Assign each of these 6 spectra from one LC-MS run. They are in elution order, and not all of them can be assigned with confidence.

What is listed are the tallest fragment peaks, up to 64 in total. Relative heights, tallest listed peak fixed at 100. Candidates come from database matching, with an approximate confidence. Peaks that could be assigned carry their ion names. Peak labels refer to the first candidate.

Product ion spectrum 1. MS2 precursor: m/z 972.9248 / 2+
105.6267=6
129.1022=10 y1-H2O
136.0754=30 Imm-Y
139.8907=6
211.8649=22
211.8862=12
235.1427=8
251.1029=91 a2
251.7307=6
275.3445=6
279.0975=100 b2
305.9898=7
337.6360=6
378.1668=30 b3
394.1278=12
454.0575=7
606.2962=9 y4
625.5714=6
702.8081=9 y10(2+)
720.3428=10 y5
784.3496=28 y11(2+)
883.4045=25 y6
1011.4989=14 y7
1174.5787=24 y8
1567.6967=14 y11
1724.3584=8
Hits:
1. DYVYDDYKYNK[+57.0215]C[+57.0215]NK, probability 70%

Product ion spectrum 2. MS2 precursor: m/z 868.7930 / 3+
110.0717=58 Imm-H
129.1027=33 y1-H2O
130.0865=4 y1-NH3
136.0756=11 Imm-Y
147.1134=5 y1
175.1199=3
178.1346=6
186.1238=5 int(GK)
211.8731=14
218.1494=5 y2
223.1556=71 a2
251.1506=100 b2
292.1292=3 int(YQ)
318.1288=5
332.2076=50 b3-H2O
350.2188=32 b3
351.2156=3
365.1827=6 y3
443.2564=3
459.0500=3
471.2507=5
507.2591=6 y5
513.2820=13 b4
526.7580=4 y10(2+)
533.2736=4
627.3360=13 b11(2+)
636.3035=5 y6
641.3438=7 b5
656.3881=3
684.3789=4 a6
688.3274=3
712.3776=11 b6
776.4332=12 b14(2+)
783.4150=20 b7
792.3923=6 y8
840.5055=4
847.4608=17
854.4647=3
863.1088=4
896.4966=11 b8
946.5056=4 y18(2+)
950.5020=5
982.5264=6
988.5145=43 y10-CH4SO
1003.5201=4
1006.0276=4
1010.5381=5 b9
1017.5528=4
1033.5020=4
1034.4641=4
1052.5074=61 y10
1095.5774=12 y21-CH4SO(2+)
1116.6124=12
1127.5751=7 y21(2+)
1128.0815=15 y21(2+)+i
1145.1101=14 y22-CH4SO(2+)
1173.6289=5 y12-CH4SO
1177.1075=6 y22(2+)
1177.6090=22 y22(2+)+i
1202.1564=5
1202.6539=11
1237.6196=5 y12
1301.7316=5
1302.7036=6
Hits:
1. HLVYQAAINKDLGKPYGVEAAM[+15.9949]AK with an M+1 precursor, probability 99%
Molecular formula: C117H187N31O34S; Explained intensity: 82%; Cleavages seen: 17 of 23; Protein match: Butyryl-CoA dehydrogenase (bcd2, Q18AQ1); Residues: 296-319

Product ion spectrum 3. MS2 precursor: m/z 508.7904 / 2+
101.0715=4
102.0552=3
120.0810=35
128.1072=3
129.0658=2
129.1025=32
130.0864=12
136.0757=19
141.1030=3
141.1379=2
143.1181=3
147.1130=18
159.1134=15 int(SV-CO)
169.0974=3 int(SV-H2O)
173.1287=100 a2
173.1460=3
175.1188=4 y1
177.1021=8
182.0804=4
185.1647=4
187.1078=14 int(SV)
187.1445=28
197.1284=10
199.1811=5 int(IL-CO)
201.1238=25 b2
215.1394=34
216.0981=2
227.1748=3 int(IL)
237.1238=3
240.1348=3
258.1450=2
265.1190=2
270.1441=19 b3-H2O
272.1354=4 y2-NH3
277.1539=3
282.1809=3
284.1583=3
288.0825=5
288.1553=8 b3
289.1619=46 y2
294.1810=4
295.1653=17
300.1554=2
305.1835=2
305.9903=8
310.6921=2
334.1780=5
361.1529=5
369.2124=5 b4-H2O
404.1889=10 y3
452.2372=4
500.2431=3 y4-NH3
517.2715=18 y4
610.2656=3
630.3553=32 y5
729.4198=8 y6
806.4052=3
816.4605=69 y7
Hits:
1. SISVILDNR, probability 99%
Molecular formula: C43H77N13O15; Explained intensity: 56%; Cleavages seen: 7 of 8; Protein match: Indolepyruvate oxidoreductase subunit IorA (iorA, Q181W5); Residues: 436-444

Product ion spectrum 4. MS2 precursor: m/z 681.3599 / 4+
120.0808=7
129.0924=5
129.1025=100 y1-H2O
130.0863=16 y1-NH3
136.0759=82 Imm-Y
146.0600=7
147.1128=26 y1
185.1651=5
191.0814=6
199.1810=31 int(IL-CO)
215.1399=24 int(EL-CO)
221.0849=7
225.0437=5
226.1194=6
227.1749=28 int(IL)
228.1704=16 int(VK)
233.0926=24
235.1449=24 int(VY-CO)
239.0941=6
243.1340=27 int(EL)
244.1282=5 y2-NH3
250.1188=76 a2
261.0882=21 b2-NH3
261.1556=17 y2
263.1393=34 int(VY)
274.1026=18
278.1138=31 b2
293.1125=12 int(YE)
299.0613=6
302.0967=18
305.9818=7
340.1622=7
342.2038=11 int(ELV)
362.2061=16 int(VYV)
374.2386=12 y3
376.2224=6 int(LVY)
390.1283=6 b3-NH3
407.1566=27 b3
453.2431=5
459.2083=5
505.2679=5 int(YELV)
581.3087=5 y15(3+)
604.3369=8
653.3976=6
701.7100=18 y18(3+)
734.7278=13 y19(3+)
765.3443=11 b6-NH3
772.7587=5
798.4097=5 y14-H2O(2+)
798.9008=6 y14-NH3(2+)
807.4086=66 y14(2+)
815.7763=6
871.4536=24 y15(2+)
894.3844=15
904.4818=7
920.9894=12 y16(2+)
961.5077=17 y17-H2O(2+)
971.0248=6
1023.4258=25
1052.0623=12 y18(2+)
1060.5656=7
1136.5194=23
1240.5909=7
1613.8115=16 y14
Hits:
1. NYELVYVVKPNSDEEVREAILNK with an M+1 precursor, probability 90%
Molecular formula: C121H193N31O40; Explained intensity: 77%; Cleavages seen: 10 of 22; Protein match: Small ribosomal subunit protein bS6 (rpsF, Q181R5); Residues: 3-25

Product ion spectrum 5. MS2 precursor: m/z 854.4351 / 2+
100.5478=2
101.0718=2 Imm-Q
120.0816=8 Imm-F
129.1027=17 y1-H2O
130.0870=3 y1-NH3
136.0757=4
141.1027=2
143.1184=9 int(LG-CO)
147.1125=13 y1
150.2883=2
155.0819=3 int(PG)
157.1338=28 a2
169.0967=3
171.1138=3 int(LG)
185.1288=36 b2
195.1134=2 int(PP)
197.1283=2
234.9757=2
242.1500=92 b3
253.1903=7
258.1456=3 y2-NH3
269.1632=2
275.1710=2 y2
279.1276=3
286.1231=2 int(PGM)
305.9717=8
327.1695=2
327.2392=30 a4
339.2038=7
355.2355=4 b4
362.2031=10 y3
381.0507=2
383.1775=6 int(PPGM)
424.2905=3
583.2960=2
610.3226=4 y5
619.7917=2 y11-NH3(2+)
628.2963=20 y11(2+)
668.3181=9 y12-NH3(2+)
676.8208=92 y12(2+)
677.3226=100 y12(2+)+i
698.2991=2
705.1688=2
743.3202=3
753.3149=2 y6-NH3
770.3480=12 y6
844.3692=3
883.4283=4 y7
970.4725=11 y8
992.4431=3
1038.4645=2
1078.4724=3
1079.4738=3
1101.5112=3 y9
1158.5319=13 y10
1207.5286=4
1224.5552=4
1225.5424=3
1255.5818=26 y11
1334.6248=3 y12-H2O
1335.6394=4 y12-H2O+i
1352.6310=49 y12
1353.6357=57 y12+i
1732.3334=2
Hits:
1. ALGLPPGMSIC[+57.0215]TFSQK with an M+1 precursor, probability 99%
Molecular formula: C75H123N19O22S2; Explained intensity: 88%; Cleavages seen: 13 of 15; Protein match: Serine-pyruvate aminotransferase (CD630_09940, Q18AJ4); Residues: 188-203

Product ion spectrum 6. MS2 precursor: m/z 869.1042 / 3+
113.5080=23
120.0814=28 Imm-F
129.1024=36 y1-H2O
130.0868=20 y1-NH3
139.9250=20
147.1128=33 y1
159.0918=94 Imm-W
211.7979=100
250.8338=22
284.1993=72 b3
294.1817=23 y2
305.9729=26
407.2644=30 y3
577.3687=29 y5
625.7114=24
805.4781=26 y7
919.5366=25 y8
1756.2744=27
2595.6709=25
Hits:
1. IGLIPC[+57.0215]AEGGSSLDEWNIDGILFK with an M+1 precursor, probability 90%
Molecular formula: C117H182N28O37S; Explained intensity: 61%; Cleavages seen: 7 of 23; Protein match: Acetylesterase (CD630_18850, Q187J6); Residues: 73-96

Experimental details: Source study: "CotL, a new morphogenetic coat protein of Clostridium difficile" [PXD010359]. The sample was obtained from Clostridioides difficile 630. Protein digestion was performed with trypsin. MS instrument: Q Exactive HF | fragmentation: HCD.